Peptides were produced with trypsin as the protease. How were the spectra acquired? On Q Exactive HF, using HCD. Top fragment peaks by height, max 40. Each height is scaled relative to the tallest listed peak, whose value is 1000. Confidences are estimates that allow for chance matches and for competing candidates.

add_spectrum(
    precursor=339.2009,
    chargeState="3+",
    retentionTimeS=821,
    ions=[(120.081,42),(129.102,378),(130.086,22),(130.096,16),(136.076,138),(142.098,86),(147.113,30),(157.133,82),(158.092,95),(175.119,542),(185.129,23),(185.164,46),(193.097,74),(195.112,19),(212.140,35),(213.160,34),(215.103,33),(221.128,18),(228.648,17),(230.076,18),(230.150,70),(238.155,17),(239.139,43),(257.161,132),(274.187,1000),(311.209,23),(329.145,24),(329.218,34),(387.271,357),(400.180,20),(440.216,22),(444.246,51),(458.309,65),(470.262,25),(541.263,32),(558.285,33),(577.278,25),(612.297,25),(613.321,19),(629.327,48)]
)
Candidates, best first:
  TKVDNAIVR 0.98
Modified residues: none | Theoretical neutral mass: 1014.5822 Da | Precursor mass error: -1.3 ppm | Intensity explained: 74% | Bond coverage: 7 of 8 | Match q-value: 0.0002 | Stretches of unproven order: T1-K2
Identified fragments: y2 274.187; y1 175.119; y3 387.271; y2-17 257.161; y1-17 158.092; int. AI-28 157.133; b2 230.150; y4 458.309; b4 444.246; b6 629.327; int. IV-28 185.164; b2-18 212.140; int. IV 213.160; b3 329.218; int. VD 215.103; b5 558.285; b5-17 541.263; b6-17 612.297; int. VDN 329.145; int. AI 185.129; b3-18 311.209; int. VDNA 400.180; int. DN 230.076